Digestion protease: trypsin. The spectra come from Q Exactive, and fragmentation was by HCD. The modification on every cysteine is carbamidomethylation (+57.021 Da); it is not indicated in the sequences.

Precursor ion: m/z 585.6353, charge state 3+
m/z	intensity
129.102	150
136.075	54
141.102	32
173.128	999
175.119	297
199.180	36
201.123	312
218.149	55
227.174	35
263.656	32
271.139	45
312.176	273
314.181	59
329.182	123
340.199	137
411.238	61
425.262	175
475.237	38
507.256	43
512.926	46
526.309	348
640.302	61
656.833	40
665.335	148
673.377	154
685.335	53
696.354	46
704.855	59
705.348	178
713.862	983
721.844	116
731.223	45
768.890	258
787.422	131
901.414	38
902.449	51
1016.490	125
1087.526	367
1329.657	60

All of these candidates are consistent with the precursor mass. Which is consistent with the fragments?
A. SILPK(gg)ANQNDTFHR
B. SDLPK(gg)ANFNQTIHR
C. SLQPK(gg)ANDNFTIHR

Best fit: C

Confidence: firm, 99%
Annotated peaks:
- a2, 173.13
- y1, 175.12
- b2, 201.12
- y4(2+), 263.66
- y2, 312.18
- int K(gg)A, 314.18
- b3, 329.18
- int PK(gg), 340.20
- int PK(gg)A, 411.24
- y3, 425.26
- y4, 526.31
- int PK(gg)AND, 640.30
- y10(2+), 665.34
- y5, 673.38
- y11-H2O(2+), 704.86
- y11-NH3(2+), 705.35
- y11(2+), 713.86
- y12-H2O(2+), 768.89
- y6, 787.42
- y7, 902.45
- y8, 1016.49
- y9, 1087.53
- y10, 1329.66